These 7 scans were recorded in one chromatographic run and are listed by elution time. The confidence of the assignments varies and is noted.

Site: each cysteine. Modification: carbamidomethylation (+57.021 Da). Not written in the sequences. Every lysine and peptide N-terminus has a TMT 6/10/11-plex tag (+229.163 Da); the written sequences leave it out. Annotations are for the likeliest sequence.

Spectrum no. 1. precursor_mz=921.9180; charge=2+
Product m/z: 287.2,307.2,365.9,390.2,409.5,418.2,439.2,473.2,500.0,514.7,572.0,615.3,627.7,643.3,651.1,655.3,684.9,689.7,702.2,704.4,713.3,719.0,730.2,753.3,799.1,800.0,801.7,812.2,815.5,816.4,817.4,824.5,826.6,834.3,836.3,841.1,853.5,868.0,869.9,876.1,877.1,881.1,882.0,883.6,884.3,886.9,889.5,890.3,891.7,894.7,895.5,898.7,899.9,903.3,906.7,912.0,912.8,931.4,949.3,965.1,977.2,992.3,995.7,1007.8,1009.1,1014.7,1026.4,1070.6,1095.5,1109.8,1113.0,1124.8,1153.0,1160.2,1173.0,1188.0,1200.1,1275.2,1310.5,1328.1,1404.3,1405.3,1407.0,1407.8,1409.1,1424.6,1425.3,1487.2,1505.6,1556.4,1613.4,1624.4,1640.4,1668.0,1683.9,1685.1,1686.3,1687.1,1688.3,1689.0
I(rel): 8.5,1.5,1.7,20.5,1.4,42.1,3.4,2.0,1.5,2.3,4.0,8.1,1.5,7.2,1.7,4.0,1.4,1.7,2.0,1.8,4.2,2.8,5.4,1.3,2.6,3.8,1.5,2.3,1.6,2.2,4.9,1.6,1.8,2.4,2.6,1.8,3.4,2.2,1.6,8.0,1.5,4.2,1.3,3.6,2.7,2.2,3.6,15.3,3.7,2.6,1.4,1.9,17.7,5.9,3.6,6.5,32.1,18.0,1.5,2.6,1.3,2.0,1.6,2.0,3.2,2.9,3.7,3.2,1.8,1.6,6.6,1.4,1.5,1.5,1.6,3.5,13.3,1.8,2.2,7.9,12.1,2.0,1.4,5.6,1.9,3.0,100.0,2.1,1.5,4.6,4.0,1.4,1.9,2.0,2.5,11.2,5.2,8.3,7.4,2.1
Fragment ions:
m/z 439.2: y3
m/z 655.3: y5
m/z 1026.4: y8
m/z 1200.1: y10
m/z 1425.3: y13
m/z 1556.4: y14
m/z 287.2: b1
m/z 418.2: b2
m/z 572.0: b4
m/z 643.3: b5
m/z 730.2: b6
m/z 817.4: b7
m/z 931.4: b8
m/z 1404.3: b12
m/z 1009.1: y8-NH3
m/z 799.1: b7-H2O
m/z 390.2: a2
m/z 615.3: a5
m/z 702.2: a6
m/z 903.3: a8
m/z 912.8: p-H2O++
m/z 1405.3: b12 iso1
Putative IDs:
#1 GMPGASSNPCSETYR (very high, 99%)
Bonds covered: 9 of 14; Precursor neutral mass: 1841.821 Da

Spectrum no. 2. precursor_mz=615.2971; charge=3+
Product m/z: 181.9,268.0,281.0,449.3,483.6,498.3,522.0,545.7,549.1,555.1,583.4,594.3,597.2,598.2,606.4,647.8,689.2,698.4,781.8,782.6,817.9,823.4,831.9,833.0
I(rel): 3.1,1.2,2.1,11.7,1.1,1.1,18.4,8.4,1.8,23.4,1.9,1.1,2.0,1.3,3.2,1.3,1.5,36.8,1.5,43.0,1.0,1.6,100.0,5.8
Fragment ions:
m/z 181.9: y1
m/z 281.0: y2
m/z 449.3: y4
m/z 545.7: y10++
m/z 698.4: b10++
m/z 782.6: b12++
m/z 522.0: b12+++
m/z 831.9: b13++
m/z 555.1: b13+++
Putative IDs:
#1 HNNCMASHLTPAVY (high, 90%)
Bonds covered: 4 of 13; Precursor neutral mass: 1842.869 Da

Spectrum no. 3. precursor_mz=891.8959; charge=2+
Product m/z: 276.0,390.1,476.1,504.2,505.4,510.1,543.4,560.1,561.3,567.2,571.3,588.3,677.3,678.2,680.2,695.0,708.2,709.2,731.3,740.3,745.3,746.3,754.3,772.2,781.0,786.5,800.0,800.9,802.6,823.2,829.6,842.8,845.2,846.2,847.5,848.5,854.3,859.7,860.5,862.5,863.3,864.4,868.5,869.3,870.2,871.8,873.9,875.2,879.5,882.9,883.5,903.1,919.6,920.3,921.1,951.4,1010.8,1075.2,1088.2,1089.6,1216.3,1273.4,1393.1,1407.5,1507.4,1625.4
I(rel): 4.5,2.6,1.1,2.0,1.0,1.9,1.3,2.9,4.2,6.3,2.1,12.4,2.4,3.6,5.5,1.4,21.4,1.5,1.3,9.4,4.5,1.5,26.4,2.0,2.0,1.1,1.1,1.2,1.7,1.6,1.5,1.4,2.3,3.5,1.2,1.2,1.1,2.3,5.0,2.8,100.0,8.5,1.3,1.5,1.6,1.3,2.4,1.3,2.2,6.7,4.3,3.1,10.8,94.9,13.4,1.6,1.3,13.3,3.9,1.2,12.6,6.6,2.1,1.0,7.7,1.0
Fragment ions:
m/z 276.0: y2
m/z 567.2: y5
m/z 863.3: y8
m/z 1075.2: y10
m/z 390.1: b1
m/z 561.3: b3
m/z 708.2: b4
m/z 920.3: b6
m/z 1088.2: b8
m/z 1216.3: b9
m/z 1273.4: b10
m/z 1507.4: b12
m/z 754.3: b12++
m/z 678.2: y6-NH3
m/z 845.2: y8-H2O
m/z 846.2: y8-NH3
m/z 903.1: b6-NH3
m/z 680.2: a4
m/z 882.9: p-H2O++
m/z 709.2: b4 iso1
m/z 864.4: y8 iso1
m/z 921.1: b6 iso1
Putative IDs:
#1 CNGFPDPAQGPHPC (very high, 99%)
Bonds covered: 8 of 13; Precursor neutral mass: 1781.777 Da

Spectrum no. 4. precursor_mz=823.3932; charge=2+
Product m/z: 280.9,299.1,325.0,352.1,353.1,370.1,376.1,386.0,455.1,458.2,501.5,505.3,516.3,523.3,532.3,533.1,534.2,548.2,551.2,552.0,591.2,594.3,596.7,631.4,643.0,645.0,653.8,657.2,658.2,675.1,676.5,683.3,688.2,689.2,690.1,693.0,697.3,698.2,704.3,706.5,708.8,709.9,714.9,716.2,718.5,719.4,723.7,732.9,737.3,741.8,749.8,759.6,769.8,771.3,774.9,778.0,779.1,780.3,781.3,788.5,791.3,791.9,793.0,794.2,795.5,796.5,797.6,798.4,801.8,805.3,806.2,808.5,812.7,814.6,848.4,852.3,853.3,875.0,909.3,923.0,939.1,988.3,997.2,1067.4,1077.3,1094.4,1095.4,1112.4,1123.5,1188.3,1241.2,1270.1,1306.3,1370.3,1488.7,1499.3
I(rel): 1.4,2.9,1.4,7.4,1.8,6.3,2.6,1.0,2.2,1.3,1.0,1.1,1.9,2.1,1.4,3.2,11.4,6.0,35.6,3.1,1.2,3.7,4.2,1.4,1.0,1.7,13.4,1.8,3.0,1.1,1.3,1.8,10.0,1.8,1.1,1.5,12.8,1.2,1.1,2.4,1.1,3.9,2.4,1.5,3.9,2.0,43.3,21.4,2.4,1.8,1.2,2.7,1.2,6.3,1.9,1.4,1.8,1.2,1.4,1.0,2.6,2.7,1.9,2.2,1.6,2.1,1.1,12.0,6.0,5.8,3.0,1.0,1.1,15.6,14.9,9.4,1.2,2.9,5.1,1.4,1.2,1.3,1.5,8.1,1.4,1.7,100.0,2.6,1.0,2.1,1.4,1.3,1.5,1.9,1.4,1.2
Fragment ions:
m/z 551.2: y5
m/z 737.3: y6
m/z 794.2: y7
m/z 523.3: b3
m/z 594.3: b4
m/z 852.3: b6
m/z 909.3: b7
m/z 1095.4: b8
m/z 596.7: b9++
m/z 653.8: b10++
m/z 697.3: b11++
m/z 732.9: b12++
m/z 533.1: y5-H2O
m/z 534.2: y5-NH3
m/z 688.2: b11-H2O++
m/z 1067.4: a8
m/z 723.7: b12-H2O++ or b5
m/z 814.6: p-H2O++
m/z 853.3: b6 iso1
Putative IDs:
#1 GVHAEEGWPNSAY (very high, 99%)
Bonds covered: 9 of 12; Precursor neutral mass: 1644.772 Da

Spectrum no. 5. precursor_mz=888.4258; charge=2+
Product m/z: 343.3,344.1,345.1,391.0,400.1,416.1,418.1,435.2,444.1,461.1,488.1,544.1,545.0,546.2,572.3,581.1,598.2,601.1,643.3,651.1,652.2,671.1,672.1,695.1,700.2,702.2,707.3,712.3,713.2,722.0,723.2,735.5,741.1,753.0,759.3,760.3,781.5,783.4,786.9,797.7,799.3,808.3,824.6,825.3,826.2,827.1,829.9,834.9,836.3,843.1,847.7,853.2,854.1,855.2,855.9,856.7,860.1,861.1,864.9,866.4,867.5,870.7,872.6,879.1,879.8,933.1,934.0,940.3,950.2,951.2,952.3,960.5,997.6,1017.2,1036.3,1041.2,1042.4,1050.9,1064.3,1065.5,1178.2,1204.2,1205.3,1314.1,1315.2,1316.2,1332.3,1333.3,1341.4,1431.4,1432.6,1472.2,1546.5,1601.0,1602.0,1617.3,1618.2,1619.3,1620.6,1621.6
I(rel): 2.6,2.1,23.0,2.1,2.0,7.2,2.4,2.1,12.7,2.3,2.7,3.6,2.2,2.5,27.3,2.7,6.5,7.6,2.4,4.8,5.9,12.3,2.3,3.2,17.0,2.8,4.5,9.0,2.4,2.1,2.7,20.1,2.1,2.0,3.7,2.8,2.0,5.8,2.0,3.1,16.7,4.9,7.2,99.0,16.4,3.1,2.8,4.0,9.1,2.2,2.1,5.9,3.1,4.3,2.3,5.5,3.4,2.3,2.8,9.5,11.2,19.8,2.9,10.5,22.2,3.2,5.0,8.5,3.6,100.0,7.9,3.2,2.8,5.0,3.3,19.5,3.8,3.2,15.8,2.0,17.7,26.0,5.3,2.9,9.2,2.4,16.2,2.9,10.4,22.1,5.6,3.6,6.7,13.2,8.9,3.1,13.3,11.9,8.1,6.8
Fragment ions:
m/z 435.2: y3
m/z 598.2: y4
m/z 712.3: y5
m/z 825.3: y6
m/z 940.3: y7
m/z 1041.2: y8
m/z 1204.2: y9
m/z 1332.3: y10
m/z 1431.4: y11
m/z 345.1: b1
m/z 444.1: b2
m/z 572.3: b3
m/z 836.3: b5
m/z 951.2: b6
m/z 1064.3: b7
m/z 1178.2: b8
m/z 1341.4: b9
m/z 695.1: y5-NH3
m/z 933.1: b6-H2O
m/z 416.1: a2
m/z 544.1: a3
m/z 879.1: p-H2O++
m/z 713.2: y5 iso1
m/z 826.2: y6 iso1
m/z 952.3: b6 iso1
m/z 1042.4: y8 iso1
m/z 1065.5: b7 iso1
m/z 1205.3: y9 iso1
m/z 1333.3: y10 iso1
Putative IDs:
#1 DVQYTDINYMER (very high, 99%)
Bonds covered: 9 of 11; Precursor neutral mass: 1774.837 Da

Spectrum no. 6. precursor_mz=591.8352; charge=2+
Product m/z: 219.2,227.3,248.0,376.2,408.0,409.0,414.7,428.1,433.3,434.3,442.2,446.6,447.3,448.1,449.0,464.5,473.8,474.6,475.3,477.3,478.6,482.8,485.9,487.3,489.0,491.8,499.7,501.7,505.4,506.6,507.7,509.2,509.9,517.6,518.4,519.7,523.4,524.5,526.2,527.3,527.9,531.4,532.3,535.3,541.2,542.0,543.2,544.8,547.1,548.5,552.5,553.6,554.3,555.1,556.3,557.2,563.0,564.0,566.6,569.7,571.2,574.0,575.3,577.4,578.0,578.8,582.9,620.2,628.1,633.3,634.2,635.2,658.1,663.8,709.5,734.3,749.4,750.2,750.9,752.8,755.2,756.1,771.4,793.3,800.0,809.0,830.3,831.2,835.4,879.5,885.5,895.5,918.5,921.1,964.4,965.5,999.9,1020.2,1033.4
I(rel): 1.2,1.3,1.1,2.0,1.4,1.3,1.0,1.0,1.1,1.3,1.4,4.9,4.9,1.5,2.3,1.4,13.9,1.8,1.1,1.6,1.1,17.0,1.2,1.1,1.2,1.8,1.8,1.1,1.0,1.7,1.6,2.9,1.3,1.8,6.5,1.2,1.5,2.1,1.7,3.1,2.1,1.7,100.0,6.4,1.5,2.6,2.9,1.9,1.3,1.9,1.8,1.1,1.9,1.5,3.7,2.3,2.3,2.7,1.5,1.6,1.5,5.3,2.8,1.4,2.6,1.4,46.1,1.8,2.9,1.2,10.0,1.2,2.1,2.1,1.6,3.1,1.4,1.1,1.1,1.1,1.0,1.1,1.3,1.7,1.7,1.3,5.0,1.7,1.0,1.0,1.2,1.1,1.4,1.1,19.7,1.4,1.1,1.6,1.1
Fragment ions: none made
Putative IDs: not identified
Precursor neutral mass: 1181.656 Da

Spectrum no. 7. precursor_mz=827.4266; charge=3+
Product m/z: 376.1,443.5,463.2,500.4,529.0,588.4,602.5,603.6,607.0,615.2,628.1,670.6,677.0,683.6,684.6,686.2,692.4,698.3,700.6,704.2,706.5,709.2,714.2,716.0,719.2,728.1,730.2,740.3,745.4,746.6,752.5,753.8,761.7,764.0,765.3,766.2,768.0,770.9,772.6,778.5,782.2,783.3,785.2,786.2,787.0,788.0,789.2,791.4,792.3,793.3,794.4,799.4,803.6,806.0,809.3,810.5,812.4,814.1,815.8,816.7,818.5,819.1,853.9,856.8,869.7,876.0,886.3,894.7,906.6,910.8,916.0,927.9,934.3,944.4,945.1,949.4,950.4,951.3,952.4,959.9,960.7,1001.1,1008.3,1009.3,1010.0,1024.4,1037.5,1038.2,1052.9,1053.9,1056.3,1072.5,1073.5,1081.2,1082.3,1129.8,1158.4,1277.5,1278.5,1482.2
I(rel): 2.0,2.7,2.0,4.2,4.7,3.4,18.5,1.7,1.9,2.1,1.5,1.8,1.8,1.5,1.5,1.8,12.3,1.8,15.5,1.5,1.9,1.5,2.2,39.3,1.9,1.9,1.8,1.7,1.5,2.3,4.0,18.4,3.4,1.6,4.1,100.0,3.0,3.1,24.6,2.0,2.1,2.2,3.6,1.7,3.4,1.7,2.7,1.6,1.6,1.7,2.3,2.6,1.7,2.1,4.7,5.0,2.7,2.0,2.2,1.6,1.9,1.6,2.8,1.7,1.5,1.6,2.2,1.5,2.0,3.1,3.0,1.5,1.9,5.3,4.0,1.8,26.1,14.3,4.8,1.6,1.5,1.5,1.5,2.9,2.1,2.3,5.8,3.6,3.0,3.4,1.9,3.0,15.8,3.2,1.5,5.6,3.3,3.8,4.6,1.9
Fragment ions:
m/z 950.4: y8
m/z 886.3: b5
m/z 500.4: b6++
m/z 529.0: b7++
m/z 602.5: b8++
m/z 700.6: b10++
m/z 766.2: b11++
m/z 944.4: b14++
m/z 1037.5: b15++
m/z 1073.5: b16++
m/z 716.0: b16+++
m/z 1129.8: b17++
m/z 951.3: y8 iso1
Putative IDs:
#1 QYHEVIGFPVMPPYWALGF (very high, 99%)
Bonds covered: 10 of 18; Precursor neutral mass: 2479.258 Da

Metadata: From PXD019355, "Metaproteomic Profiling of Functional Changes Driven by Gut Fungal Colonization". Species: Mus musculus. Experimental condition: material: jejunal tissue. Proteolysis: trypsin. Run on Orbitrap Fusion Lumos, fragmented with CID. MS2 resolution: low (0.5 m/z tolerance).